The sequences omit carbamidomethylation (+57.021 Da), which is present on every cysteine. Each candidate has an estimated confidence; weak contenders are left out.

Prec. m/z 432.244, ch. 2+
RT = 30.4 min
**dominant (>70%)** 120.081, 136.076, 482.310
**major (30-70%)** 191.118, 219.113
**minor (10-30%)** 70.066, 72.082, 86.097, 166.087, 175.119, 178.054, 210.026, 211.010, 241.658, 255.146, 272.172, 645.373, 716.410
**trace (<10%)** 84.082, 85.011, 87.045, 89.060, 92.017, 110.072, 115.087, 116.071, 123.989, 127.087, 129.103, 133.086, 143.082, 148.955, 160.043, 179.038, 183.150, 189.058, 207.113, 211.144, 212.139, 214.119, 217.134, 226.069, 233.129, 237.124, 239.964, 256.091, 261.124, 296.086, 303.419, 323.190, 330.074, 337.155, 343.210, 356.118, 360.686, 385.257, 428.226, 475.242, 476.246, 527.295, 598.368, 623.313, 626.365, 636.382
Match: FAYPIPR (prob. 99%)
PTMs: none | Calculated monoisotopic mass: 862.4701 Da | From protein: alcohol dehydrogenase (adhA, A0A0S4KW43) | Protein positions: 133-139 | Taxon: Candidatus Nitrospira
Interpreted peaks: [(175.119, "y(1)"), (272.172, "y(2)"), (385.257, "y(3)"), (482.310, "y(4)"), (241.658, "y(4)(2+)"), (645.373, "y(5)"), (323.190, "y(5)(2+)"), (716.410, "y(6)"), (219.113, "b(2)"), (255.146, "y(2)-NH3"), (191.118, "a(2)"), (183.150, "int. PI-CO"), (211.144, "int. PI"), (233.129, "int. YP-CO"), (261.124, "int. YP"), (70.066, "imm(P)"), (86.097, "imm(L/I)"), (120.081, "imm(F)"), (136.076, "imm(Y)")]

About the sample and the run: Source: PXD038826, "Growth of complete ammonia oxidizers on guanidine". This one is from Candidatus Nitrospira inopinata. The proteins were cleaved with trypsin. Acquisition: HCD on Q Exactive HF.